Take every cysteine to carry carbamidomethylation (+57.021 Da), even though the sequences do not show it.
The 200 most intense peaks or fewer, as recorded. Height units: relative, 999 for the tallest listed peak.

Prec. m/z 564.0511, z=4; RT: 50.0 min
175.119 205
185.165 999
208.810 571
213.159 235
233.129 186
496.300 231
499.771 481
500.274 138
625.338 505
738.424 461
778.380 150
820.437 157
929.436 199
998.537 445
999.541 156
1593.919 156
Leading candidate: LVNPFKPSWGEPYLEIAHR
Match confidence: highly likely
Mods: none; Molecular formula: C107H157N27O27; Calculated monoisotopic mass: 2252.1742 Da; Precursor mass error: +0.5 ppm; Protein's organism: Amycolatopsis mediterranei; Precursor neutral mass: 2252.175 Da
Peak annotations: 175.119 y1; 185.165 a2; 213.159 b2; 496.300 y4; 499.771 y8++; 500.274 y8++ isotope; 625.338 y5; 738.424 y6; 998.537 y8; 999.541 y8 isotope

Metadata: The sample comes from Amycolatopsis mediterranei S699. Sample conditions: material: cells. Enzyme used for proteolysis: trypsin. Spectra from Q Exactive.